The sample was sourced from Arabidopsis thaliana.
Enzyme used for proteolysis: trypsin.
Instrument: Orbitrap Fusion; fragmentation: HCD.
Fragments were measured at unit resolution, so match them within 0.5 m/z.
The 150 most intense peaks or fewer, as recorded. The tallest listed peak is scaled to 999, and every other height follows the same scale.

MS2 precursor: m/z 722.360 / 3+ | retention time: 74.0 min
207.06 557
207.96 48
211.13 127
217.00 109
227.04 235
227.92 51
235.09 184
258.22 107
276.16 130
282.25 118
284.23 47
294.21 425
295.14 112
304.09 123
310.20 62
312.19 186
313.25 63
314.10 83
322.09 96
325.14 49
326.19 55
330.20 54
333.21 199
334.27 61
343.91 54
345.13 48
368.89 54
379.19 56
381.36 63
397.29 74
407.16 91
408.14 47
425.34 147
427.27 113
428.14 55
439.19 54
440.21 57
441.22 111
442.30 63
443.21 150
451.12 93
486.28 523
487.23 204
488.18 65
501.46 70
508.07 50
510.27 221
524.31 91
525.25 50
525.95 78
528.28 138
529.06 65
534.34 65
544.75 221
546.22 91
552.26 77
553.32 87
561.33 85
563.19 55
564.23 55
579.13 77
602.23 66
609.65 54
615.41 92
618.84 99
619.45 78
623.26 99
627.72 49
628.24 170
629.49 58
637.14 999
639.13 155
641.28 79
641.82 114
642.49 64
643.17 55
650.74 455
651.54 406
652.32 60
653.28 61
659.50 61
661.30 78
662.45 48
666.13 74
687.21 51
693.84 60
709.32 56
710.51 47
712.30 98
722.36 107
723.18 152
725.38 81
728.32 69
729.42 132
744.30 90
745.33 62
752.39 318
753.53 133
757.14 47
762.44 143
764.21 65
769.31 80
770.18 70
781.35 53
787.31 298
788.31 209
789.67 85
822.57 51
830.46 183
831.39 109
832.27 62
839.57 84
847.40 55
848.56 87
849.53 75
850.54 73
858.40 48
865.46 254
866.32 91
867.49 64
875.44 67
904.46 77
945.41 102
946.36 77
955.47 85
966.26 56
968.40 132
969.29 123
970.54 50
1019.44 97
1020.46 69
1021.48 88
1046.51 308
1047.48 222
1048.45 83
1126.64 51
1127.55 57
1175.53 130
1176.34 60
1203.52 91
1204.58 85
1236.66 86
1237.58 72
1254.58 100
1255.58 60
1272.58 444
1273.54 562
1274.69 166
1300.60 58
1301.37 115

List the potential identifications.
  SFSFPLTIPETDTQDPIEK (99%)

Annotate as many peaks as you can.
637.14 y11(2+) | 207.06 a2 | 486.28 y4 | 1272.58 y11 | 294.21 a3 | 752.39 a7 | 1046.51 y9 | 865.46 a8 | 1047.48 y9 M+1 | 487.23 y4 M+1 | 235.09 b2 | 830.46 y7 | 729.42 y6 | 276.16 y2 | 1175.53 y10 | 304.09 b3-H2O | 441.22 a4 | 831.39 y7 M+1 | 945.41 y8 | 712.30 y6-NH3 | 322.09 b3 | 661.30 b6-H2O | 946.36 y8 M+1 | 875.44 b8-H2O | 1176.34 y10 M+1

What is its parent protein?
Thylakoid lumenal 17.9 kDa protein, chloroplastic (At4g24930, Q9SW33), residues 111 to 129 (other genes whose proteins hold it: 2).

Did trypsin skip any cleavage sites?
Zero.

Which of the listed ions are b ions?
b2 and b3.